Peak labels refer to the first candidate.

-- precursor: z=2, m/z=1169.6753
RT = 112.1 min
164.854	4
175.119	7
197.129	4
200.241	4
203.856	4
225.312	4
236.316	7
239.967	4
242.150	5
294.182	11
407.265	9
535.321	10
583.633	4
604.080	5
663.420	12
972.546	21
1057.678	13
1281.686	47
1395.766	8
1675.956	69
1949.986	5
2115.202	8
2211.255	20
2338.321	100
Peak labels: {"y1": 175.119, "internal PV": 197.129, "internal LQ": 242.150, "internal PPV": 294.182, "internal PPVL": 407.265, "internal PPVLQ": 535.321, "b6": 663.420, "y9": 972.546, "b10": 1057.678, "y12": 1281.686, "y16": 1675.956}
Peptide: KPPVLQPLALPPDLSVGQALER
ID confidence: weak, 60%
Other possibilities: something else, weak, 40%
Precursor neutral mass: 2337.336 Da

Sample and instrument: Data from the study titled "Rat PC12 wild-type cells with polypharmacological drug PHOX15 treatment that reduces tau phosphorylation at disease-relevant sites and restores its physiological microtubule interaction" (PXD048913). The sample material stems from Rattus norvegicus. Digestion enzyme: trypsin. Instrument of acquisition: Q Exactive.